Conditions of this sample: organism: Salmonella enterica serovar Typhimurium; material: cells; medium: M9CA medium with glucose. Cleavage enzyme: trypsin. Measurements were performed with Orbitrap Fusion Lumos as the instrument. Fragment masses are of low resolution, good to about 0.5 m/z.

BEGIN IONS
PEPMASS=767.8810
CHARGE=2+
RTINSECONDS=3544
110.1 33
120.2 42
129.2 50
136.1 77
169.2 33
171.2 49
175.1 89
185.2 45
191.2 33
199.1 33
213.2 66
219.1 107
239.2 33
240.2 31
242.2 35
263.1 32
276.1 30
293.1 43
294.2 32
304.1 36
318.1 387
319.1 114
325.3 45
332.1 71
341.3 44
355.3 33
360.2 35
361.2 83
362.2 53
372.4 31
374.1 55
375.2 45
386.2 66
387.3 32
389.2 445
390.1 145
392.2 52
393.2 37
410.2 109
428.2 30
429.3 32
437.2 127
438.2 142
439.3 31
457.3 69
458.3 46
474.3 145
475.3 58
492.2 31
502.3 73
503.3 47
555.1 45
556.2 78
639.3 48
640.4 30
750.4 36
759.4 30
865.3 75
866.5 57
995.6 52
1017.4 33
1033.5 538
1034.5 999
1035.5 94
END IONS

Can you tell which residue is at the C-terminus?
It is arginine (R).

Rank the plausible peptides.
1. GLM(+15.99)AIPAPESDYVR, probability 99%

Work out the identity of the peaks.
{"1033.5": "y9", "389.2": "b4", "318.1": "b3", "474.3": "a5", "390.1": "b4 13C", "437.2": "y3", "175.1": "y1", "361.2": "a4", "136.1": "imm. Y", "865.3": "y7", "502.3": "b5", "171.2": "b2", "639.3": "y5"}